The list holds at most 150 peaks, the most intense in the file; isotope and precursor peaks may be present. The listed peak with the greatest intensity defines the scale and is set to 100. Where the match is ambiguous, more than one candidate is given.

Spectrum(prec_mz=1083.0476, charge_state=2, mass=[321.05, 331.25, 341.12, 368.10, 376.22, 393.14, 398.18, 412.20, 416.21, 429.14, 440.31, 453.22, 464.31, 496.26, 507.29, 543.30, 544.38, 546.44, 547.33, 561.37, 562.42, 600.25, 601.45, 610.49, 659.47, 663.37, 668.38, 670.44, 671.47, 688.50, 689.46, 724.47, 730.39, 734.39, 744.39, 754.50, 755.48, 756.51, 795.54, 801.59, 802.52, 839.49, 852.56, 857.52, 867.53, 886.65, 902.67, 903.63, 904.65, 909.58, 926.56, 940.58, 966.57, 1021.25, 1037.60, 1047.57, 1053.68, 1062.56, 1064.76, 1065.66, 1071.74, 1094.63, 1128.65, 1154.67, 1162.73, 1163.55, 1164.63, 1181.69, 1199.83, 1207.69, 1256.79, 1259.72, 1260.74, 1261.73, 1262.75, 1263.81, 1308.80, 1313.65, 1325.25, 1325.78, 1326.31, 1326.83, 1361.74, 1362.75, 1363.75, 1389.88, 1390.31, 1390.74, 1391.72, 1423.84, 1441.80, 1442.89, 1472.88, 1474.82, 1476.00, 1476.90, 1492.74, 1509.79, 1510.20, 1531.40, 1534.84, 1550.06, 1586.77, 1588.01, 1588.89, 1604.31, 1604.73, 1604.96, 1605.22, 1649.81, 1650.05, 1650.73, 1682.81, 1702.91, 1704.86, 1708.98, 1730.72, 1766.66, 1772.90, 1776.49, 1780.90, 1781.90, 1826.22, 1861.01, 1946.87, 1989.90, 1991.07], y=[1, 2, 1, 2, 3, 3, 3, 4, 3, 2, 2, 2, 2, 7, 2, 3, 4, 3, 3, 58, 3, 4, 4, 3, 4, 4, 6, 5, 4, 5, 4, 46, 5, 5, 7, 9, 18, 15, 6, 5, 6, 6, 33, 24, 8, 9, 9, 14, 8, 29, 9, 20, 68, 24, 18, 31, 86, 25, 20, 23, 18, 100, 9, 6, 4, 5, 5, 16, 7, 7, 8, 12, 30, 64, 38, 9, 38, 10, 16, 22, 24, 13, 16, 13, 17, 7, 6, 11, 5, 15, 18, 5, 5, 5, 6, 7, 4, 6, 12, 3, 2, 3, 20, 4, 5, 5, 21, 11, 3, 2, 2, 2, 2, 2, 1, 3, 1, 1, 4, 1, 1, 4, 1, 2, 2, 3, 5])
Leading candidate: ADTEVDLLTIGAGGGAYPAAFR
Probability correct: 0.99
Theoretical neutral mass: 2164.0800 Da | Error: +0.3 ppm | Bond coverage: 17 of 21 | Precursor neutral mass: 2164.081 Da
Fragment matches: 376.22 y3-NH3, 464.31 y4, 543.30 y5-H2O, 544.38 y5-NH3, 561.37 y5, 562.42 y5 iso1, 724.47 y6, 744.39 b7, 795.54 y7, 839.49 b8-H2O, 852.56 y8, 857.52 b8, 909.58 y9, 940.58 b9-H2O, 966.57 y10, 1037.60 y11, 1047.57 y21++, 1053.68 b10-H2O, 1071.74 b10, 1094.63 y12, 1128.65 b11, 1181.69 b12-H2O, 1199.83 b12, 1207.69 y13, 1256.79 b13, 1308.80 y14, 1313.65 b14, 1423.84 b16-H2O, 1441.80 b16, 1442.89 b16 iso1, 1534.84 y16, 1586.77 b17-H2O, 1604.73 b17, 1650.05 y17, 1772.90 b19, 1861.01 y19-NH3, 1991.07 b21

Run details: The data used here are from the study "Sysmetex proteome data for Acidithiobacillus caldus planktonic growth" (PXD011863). Organism(s): Acidithiobacillus caldus. Recorded for this sample: material: planktonic cells. Peptides were produced with trypsin as the protease. Spectra from LTQ Orbitrap Elite. Expect fragment mass errors of up to 0.5 m/z.